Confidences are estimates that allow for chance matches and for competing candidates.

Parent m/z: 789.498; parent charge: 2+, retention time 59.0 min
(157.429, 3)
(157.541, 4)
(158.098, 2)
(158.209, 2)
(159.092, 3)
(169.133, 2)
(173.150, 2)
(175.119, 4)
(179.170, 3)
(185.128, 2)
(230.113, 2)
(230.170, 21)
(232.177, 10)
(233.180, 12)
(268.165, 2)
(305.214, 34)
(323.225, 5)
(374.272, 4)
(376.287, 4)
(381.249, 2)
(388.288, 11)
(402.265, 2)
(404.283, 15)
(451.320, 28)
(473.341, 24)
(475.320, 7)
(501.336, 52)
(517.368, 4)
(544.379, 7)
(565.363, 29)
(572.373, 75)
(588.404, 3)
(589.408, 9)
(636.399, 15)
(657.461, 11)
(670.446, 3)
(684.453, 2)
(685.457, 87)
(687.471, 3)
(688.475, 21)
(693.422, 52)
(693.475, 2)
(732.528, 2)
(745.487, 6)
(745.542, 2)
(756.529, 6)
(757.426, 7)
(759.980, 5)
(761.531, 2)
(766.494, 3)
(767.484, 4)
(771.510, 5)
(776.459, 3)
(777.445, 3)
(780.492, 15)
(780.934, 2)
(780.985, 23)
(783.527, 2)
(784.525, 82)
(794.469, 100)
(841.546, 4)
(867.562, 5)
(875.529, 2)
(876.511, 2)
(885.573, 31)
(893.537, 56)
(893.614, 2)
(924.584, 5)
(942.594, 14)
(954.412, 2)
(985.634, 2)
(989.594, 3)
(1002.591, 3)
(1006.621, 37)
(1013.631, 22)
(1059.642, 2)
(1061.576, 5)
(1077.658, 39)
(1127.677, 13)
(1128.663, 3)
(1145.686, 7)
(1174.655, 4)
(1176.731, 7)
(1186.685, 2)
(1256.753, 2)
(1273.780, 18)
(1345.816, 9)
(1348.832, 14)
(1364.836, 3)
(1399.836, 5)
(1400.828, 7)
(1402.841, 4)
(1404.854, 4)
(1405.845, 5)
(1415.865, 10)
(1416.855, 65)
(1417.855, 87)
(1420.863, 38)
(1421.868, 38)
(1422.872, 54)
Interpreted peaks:
185.128  internal AL
230.113  internal TGA
305.214  intact tag
374.272  a1
402.265  b1
451.320  y1
473.341  a2
501.336  b2
544.379  a3
565.363  y2
572.373  b3
636.399  y3
657.461  a4
685.457  b4
693.422  y4
756.529  a5
776.459  y5-H2O
777.445  y5-NH3
780.492  p-H2O^2
780.985  p-NH3^2
784.525  b5
794.469  y5
867.562  b6-H2O
875.529  y6-H2O
876.511  y6-NH3
885.573  b6
893.537  y6
924.584  b7-H2O
942.594  b7
985.634  a8
989.594  y7-NH3
1006.621  y7
1013.631  b8
1059.642  y8-H2O
1077.658  y8
1127.677  b9
1176.731  y9
ID: (tmtpro)-PVALVTGANK(tmtpro)
Confidence: firm, 99%
Close rivals: none close
Modifications: a TMTpro tag on the N-terminus and a TMTpro tag on K10; Chemical formula: C59[13C]14H126N14[15N]4O19; Theoretical neutral mass: 1576.9798 Da; Matched intensity: 60%; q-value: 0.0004; Protein: Carbonyl reductase [NADPH] 1 (Cbr1, P48758); Protein positions: 6-15; Organism: Mus musculus; Observed mass: 1576.981 Da

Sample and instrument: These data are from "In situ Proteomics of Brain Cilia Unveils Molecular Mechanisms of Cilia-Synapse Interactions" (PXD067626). Sample from Mus musculus. Conditions of this sample: extract: streptavidin-enriched biotinylated proteins; fraction: fraction 11. Protease: trypsin. Fragment ions were generated by HCD.